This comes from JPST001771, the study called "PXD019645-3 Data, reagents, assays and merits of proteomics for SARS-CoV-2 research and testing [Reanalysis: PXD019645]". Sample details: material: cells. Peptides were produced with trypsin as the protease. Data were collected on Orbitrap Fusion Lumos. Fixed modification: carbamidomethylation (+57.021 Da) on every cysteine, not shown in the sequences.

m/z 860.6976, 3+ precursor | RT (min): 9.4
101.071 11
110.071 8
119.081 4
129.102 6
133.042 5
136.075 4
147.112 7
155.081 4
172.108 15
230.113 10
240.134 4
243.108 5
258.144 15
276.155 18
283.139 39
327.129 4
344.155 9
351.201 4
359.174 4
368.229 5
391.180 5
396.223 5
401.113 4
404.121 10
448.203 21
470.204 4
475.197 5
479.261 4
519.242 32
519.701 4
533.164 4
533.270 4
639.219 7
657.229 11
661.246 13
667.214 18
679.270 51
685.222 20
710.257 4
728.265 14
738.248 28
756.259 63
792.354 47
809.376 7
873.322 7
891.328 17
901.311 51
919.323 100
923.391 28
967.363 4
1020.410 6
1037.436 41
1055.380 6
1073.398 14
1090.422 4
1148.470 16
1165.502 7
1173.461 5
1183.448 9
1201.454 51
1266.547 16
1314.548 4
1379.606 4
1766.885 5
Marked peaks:
147.11: y_1+
276.16: y_2+
391.18: y_3+
448.20: y_4+
519.24: y_5+
679.27: y_6+
792.35: y_7+
923.39: y_8+
1037.44: y_9+
1165.50: y_10+
1266.55: y_11+
685.22: b_5+
756.26: b_6+
919.32: b_7+
1073.40: b_9+
1201.45: b_10+
1314.55: b_11+
129.10: y_1-H2O+
258.14: y_2-H2O+
1020.41: y_9-NH3+
1148.47: y_10-NH3+
401.11: b_3-H2O+
667.21: b_5-H2O+
738.25: b_6-H2O+
901.31: b_7-H2O+
1055.38: b_9-H2O+
1183.45: b_10-H2O+
657.23: a_5+
728.27: a_6+
891.33: a_7+
1173.46: a_10+
155.08: internal PG
230.11: internal TQ
243.11: internal QN
283.14: internal PGQ
344.16: internal TQN
359.17: internal NML
396.22: internal PGQI
404.12: internal CAGD
475.20: internal TQNM
101.07: immonium Q
110.07: immonium H
133.04: immonium C(cam)
136.08: immonium Y
Suggested sequence: EECEHAYPGQITQNMLCAGDEK
Confidence: high
Other contenders: -
Modified residues: only the fixed ones
Calculated monoisotopic mass: 2579.0727 Da
Explained intensity: 88%
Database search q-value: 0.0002
Residues whose order the peaks leave open: E1-H5, P8-G9